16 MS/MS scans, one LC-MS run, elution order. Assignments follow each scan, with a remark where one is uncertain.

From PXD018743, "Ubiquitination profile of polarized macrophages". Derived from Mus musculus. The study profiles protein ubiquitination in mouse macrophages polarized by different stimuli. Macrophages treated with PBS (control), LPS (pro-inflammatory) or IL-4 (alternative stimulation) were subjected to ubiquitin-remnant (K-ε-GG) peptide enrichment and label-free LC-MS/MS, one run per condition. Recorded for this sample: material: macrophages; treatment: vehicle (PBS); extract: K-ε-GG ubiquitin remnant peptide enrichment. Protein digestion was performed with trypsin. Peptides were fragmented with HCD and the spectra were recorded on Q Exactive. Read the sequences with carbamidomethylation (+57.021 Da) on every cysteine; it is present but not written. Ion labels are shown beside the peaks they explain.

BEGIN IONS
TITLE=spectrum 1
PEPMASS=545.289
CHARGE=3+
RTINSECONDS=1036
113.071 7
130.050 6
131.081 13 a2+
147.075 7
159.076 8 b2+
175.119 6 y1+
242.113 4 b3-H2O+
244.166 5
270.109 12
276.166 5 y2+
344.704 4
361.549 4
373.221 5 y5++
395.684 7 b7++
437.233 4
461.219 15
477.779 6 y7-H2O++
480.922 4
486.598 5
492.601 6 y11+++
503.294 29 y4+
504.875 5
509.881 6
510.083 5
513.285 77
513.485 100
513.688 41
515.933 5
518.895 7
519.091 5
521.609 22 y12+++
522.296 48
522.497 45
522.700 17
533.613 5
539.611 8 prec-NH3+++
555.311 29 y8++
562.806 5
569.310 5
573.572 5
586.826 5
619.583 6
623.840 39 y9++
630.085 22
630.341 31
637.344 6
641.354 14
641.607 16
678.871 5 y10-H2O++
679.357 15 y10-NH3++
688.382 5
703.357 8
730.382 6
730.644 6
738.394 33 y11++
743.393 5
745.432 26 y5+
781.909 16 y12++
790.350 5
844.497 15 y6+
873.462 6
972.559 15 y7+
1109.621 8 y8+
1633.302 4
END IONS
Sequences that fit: {"ASTQHHQVK[+114.0429]NLTR": "99%"}
Explained intensity: 35%
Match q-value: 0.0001
Protein's organism: Mus musculus
Precursor neutral mass: 1632.845 Da
Order not shown by the fragments: T3-Q4, N10-L11

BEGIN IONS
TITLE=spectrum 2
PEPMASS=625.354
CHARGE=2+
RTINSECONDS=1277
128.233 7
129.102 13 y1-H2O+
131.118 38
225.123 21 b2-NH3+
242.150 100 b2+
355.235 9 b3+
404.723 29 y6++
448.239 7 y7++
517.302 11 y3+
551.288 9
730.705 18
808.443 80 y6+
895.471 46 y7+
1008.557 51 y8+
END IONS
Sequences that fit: {"LQLSPGHK[+114.0429]QK": "90%"}
Explained intensity: 84%
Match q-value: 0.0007
Protein's organism: Mus musculus
Precursor neutral mass: 1248.693 Da
Order not shown by the fragments: L1-Q2, P5-H7, K8-K10

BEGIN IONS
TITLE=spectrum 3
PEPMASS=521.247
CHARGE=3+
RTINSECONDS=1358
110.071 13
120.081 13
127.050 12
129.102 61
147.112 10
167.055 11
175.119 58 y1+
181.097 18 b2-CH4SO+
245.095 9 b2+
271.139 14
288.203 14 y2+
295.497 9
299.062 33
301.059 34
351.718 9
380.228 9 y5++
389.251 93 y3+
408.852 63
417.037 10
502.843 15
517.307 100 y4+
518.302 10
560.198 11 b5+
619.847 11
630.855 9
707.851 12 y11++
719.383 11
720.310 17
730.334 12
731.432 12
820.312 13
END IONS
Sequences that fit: {"M[+15.9949]PEADENK[+114.0429]QTIR": "99%"}
Explained intensity: 44%
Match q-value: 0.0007
Protein's organism: Mus musculus
Precursor neutral mass: 1560.719 Da
Order not shown by the fragments: E3-D5, E6-N7

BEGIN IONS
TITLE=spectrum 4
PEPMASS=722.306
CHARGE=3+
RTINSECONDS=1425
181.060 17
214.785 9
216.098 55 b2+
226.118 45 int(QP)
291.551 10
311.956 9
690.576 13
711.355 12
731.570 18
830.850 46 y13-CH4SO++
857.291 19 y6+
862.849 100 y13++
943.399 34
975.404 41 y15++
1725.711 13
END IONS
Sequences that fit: {"SQPQPK[+114.0429]ANEDVCQDCM[+15.9949]K": "60%", "anything else": "40%"}
Precursor neutral mass: 2163.896 Da

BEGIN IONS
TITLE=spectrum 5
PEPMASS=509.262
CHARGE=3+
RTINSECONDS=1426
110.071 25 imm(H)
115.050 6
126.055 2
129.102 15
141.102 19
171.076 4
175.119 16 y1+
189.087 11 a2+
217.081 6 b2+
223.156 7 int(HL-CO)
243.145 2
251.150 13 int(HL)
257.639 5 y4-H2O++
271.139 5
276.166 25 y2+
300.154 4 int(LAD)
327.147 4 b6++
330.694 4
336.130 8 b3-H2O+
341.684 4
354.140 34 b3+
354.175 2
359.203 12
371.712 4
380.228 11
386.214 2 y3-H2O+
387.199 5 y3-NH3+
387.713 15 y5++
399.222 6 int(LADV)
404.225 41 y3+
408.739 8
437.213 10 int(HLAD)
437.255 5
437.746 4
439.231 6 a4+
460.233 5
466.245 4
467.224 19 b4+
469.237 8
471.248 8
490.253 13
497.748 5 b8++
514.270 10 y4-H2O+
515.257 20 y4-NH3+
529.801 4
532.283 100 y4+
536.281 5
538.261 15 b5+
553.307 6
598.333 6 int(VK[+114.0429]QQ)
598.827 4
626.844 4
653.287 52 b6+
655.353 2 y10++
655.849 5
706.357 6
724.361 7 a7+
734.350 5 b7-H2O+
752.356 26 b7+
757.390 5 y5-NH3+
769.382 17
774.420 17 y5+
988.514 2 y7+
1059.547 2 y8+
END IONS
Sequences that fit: {"SEHLADVK[+114.0429]QQTR": "99%"}
Explained intensity: 73%
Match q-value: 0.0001
Protein's organism: Mus musculus
Precursor neutral mass: 1524.764 Da
Order not shown by the fragments: S1-E2

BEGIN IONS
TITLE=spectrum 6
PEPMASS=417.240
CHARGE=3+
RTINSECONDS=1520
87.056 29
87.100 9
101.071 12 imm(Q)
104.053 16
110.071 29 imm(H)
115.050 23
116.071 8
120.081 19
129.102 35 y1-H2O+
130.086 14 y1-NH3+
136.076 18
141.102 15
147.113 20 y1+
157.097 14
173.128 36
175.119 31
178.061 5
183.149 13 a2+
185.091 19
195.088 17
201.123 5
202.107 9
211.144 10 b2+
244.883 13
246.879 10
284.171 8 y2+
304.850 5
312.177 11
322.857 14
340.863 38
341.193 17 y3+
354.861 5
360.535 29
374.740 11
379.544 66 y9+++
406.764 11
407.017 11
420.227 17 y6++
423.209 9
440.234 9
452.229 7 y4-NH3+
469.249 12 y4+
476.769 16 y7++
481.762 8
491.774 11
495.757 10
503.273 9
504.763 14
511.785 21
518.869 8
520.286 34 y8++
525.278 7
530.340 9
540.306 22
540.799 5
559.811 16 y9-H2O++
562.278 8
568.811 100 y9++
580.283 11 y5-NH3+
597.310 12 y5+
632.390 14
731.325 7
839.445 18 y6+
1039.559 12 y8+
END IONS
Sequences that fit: {"LPSLK[+114.0429]QQGHK": "99%"}
Explained intensity: 44%
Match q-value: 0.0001
Protein's organism: Mus musculus
Precursor neutral mass: 1248.698 Da
Order not shown by the fragments: none

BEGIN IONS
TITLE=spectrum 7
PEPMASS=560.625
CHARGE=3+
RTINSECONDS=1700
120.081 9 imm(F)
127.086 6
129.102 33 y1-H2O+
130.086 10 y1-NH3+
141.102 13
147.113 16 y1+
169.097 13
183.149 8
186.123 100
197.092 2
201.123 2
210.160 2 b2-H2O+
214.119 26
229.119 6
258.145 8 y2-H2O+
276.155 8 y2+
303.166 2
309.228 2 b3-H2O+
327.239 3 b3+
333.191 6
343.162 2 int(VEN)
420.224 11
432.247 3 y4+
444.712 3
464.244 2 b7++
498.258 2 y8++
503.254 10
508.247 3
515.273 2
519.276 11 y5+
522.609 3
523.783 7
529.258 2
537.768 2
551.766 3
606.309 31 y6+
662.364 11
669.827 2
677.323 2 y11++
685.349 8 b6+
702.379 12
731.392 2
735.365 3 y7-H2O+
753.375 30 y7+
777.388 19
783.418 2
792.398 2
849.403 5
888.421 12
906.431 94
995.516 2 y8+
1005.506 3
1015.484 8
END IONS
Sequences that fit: {"KVVENDK[+114.0429]FSSGVEK": "99%"}
Explained intensity: 32%
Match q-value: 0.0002
Protein's organism: Mus musculus
Precursor neutral mass: 1678.853 Da
Order not shown by the fragments: K1-V3, E4-D6, G11-V12

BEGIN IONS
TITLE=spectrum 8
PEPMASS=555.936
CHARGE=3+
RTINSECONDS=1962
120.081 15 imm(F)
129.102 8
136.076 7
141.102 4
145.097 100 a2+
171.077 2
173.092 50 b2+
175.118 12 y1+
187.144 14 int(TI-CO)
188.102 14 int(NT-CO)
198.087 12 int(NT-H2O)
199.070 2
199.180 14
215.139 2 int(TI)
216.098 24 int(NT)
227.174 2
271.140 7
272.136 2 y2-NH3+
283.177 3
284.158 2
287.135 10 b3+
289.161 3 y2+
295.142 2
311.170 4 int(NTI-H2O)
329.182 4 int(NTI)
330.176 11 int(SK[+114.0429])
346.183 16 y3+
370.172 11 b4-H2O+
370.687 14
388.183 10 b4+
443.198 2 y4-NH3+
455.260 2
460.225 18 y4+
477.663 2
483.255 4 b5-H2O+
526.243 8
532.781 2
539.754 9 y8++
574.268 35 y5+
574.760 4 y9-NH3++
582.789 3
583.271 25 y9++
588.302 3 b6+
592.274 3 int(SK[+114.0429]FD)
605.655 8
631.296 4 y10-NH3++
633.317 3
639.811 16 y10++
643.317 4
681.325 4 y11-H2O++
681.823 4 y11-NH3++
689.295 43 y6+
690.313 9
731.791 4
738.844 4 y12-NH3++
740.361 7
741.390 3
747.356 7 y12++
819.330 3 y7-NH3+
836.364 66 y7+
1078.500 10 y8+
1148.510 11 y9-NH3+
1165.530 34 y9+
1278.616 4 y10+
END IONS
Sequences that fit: {"TANTISK[+114.0429]FDNNGNR": "99%"}
Explained intensity: 84%
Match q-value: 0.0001
Protein's organism: Mus musculus
Precursor neutral mass: 1664.786 Da
Order not shown by the fragments: T1-A2

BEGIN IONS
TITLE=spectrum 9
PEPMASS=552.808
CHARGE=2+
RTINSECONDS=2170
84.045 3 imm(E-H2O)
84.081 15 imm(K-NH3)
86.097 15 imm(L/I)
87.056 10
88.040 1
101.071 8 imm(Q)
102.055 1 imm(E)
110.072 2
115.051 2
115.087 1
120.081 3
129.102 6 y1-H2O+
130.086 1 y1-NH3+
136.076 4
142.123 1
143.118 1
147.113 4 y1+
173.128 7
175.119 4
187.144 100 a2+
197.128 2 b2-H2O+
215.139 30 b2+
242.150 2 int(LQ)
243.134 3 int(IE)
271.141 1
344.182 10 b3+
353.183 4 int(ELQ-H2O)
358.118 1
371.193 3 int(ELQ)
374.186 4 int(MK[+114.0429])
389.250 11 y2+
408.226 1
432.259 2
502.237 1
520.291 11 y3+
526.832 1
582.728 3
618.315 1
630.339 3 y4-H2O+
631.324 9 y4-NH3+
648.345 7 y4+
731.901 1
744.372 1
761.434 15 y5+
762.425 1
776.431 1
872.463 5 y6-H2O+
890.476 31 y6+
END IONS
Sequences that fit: {"TIELQMK[+114.0429]K": "99%"}
Explained intensity: 85%
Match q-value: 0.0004
Protein's organism: Mus musculus
Precursor neutral mass: 1103.601 Da
Order not shown by the fragments: T1-I2

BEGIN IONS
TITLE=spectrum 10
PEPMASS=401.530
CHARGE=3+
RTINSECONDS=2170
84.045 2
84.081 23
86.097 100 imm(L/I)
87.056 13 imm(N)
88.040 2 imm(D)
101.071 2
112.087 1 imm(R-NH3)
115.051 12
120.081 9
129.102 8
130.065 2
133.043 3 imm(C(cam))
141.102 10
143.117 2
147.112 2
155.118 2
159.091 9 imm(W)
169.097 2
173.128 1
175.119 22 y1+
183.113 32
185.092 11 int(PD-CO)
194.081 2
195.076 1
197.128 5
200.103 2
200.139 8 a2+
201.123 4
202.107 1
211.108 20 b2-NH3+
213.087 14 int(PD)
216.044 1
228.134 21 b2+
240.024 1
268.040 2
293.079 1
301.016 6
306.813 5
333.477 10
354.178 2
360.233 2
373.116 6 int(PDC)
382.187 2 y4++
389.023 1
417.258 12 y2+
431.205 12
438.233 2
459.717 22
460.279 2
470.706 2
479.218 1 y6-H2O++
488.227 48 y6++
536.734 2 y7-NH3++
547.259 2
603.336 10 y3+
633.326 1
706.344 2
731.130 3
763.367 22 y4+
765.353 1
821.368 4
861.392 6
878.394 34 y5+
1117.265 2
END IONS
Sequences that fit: {"LNPDCWK[+114.0429]R": "99%"}
Explained intensity: 62%
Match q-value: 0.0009
Protein's organism: Mus musculus
Precursor neutral mass: 1201.568 Da
Order not shown by the fragments: L1-N2

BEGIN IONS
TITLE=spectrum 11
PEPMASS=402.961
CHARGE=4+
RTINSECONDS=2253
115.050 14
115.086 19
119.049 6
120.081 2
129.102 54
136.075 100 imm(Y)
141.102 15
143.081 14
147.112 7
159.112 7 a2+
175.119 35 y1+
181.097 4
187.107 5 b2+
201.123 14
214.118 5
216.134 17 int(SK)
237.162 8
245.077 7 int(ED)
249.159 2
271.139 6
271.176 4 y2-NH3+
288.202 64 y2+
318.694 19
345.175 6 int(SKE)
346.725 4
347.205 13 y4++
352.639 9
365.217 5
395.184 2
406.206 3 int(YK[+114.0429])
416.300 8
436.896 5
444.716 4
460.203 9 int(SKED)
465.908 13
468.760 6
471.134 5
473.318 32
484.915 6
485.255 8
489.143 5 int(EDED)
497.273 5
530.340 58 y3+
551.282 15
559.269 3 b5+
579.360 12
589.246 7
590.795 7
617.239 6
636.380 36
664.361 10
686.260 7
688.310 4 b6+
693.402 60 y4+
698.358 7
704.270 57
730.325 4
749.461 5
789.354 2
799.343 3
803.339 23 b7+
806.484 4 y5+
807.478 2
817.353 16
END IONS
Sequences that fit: {"VSKEDEDIYK[+114.0429]LR": "99%"}
Explained intensity: 46%
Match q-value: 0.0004
Protein's organism: Mus musculus
Precursor neutral mass: 1607.815 Da
Order not shown by the fragments: V1-S2, K3-D5

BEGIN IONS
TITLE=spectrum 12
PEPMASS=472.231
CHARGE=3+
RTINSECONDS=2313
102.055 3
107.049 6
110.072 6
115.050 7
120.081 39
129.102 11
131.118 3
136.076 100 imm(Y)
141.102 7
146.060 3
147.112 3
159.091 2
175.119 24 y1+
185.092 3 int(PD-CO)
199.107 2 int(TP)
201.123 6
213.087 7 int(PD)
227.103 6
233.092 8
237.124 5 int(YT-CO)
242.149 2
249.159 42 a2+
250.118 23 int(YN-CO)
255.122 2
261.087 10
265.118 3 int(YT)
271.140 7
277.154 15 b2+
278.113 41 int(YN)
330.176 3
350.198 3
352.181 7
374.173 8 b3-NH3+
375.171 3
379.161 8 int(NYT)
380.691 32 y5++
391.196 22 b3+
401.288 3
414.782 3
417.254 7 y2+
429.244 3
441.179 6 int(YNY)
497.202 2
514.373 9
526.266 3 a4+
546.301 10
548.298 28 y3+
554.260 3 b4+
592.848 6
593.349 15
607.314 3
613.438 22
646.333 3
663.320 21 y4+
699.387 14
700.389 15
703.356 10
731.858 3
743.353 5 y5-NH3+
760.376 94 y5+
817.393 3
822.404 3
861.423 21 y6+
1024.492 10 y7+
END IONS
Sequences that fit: {"IYNYTPDMK[+114.0429]R": "99%"}
Explained intensity: 66%
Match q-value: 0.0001
Protein's organism: Mus musculus
Precursor neutral mass: 1413.671 Da
Order not shown by the fragments: I1-Y2

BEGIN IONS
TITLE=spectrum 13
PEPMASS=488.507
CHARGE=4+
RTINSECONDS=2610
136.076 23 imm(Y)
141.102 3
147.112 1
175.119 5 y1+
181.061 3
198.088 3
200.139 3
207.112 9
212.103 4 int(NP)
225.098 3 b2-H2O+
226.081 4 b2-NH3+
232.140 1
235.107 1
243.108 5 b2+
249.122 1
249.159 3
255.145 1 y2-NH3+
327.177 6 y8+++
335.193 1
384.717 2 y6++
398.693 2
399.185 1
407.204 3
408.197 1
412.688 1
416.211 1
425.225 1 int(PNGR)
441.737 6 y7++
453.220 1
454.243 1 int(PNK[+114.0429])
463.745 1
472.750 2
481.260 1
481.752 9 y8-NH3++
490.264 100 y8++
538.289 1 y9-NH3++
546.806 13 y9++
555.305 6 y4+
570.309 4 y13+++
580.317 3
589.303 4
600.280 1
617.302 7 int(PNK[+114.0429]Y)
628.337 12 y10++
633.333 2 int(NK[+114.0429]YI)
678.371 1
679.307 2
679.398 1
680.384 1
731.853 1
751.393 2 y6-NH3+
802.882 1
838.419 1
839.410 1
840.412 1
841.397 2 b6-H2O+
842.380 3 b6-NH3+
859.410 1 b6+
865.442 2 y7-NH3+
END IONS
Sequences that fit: {"QNPNK[+114.0429]YIPNGRPWPR": "99%"}
Explained intensity: 78%
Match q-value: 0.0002
Protein's organism: Mus musculus
Precursor neutral mass: 1949.999 Da
Order not shown by the fragments: Q1-N2, P3-K5, G10-R11, P12-P14

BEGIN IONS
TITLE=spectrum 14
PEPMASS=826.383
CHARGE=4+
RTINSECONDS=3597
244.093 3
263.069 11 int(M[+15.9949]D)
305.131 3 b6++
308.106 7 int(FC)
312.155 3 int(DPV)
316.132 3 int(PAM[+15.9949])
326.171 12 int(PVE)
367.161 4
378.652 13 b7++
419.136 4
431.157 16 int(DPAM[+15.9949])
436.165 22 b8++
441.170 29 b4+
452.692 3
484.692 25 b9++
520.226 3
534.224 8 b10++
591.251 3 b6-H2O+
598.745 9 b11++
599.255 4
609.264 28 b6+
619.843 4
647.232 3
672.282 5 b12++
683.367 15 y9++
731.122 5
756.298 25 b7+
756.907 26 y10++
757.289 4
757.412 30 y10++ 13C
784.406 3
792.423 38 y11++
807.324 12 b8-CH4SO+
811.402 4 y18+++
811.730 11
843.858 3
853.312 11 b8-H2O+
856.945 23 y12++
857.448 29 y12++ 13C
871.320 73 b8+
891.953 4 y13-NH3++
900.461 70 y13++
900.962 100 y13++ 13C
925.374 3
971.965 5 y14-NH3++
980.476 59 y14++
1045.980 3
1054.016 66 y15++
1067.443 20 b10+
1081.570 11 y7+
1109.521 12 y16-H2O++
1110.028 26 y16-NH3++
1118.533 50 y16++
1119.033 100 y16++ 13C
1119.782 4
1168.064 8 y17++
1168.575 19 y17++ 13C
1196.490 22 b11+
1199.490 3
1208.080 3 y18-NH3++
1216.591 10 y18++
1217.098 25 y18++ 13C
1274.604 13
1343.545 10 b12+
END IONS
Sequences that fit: {"SHTDPAM[+15.9949]DPVEFCSEAFQRPYQYLK[+114.0429]R": "98%"}
Explained intensity: 93%
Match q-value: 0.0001
Protein's organism: Mus musculus
Precursor neutral mass: 3301.503 Da
Order not shown by the fragments: S1-D4, P5-A6, Q18-R19, P20-R26

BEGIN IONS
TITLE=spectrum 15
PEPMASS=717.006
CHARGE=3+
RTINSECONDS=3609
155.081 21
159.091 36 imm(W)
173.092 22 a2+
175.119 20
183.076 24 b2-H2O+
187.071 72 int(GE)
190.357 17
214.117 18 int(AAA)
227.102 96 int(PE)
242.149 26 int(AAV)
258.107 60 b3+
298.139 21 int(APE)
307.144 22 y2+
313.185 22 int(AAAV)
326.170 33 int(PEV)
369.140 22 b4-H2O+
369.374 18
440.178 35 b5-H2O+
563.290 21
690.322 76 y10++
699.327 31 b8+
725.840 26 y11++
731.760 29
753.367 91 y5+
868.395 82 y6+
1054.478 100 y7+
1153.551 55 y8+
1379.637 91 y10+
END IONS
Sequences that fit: {"EAGEAAAVAPEVWDGFK[+114.0429]CK": "90%"}
Explained intensity: 89%
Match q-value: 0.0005
Protein's organism: Mus musculus
Precursor neutral mass: 2147.996 Da
Order not shown by the fragments: E1-G3, E4-V8, P10-E11, G15-K17, C18-K19

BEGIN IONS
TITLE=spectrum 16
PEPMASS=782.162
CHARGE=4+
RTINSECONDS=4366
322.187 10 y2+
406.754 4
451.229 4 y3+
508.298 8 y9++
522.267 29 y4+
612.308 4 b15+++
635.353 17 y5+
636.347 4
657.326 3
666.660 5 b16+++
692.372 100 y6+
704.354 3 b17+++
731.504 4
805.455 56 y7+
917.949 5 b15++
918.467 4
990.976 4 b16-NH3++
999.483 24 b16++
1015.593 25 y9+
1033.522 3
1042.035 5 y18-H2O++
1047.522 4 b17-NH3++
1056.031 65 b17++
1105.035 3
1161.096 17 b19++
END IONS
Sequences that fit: {"KVEQK[+114.0429]IANDNSLNHEYLPILGLAEFR": "50%", "K[+114.0429]VEQKIANDNSLNHEYLPILGLAEFR": "40%"}
These differ only in where the modification sits.
Protein's organism: Mus musculus
Precursor neutral mass: 3124.619 Da